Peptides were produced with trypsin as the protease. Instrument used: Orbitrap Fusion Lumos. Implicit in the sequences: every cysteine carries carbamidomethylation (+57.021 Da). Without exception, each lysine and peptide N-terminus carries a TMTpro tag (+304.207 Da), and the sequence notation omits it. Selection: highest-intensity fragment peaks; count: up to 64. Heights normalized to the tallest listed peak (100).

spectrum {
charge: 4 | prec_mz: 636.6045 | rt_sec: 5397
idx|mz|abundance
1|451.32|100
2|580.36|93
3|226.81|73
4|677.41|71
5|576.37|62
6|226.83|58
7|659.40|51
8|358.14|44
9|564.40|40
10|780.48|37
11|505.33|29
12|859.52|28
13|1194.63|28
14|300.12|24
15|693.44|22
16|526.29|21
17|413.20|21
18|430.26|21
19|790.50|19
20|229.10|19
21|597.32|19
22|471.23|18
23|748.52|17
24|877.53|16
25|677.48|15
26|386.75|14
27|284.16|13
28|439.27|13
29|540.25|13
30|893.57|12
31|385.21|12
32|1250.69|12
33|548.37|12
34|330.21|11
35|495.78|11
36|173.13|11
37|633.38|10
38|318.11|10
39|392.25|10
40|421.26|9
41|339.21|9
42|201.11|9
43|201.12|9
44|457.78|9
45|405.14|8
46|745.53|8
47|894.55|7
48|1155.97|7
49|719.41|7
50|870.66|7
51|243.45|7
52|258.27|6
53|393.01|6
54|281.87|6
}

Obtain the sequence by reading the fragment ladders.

For the precursor at m/z 636.6045 in charge state 4+, the neutral mass is 2542.389 Da.

The y ladder begins at 19.018 (water plus a proton) and is read from the C-terminus:
y1 451.32: +432.30 = K(+304.21)
y2 580.36: +129.04 = E
y3 693.44: +113.08 = L/I
y4 780.48: +87.04 = S
y5 893.57: +113.09 = L/I
y? 1250.69: +357.12 = a gap of unknown composition
Beyond the last y ion, up to the whole peptide (MH+): 1292.71 = a gap of unknown composition

With a proton (1.007) as the starting point, the b ladder from the N-terminus reads:
b1 392.25: +391.24 = S with the terminal +304.21
b2 505.33: +113.08 = L/I
b3 576.37: +71.04 = A
b4 677.41: +101.04 = T
b5 790.50: +113.09 = L/I
b6 877.53: +87.03 = S
b? 1194.63: +317.10 = a gap that fits M + W (order open)

Between the cleavages of b 1194.63 and y 1250.69, by the precursor mass: 99.08 = V

Reading, N- to C-terminus: SLATLS{317.10}V{357.12}LSLEK (unresolved stretches are given as masses). Each L may be isoleucine.

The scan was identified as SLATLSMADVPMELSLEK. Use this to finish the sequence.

317.10 Da is MAD, whose residues add up to 317.105.
357.12 Da is PME, whose residues add up to 357.136.
Total: 2542.388 Da calculated, 2542.389 Da from the precursor.

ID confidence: 0.99
Fragment matches:
- int(LS-CO), 173.13
- int(PM-CO), 201.11
- int(LS), 201.12
- int(PM), 229.10
- int(MAD), 318.11
- int(PME), 358.14
- b1, 392.25
- int(SMAD), 405.14
- y1, 451.32
- int(PMEL), 471.23
- b2, 505.33
- a3, 548.37
- b3, 576.37
- y2, 580.36
- b4-H2O, 659.40
- b4, 677.41
- y3, 693.44
- y4, 780.48
- b5, 790.50
- b6-H2O, 859.52
- b6, 877.53
- y5, 893.57
- b9, 1194.63
- y8, 1250.69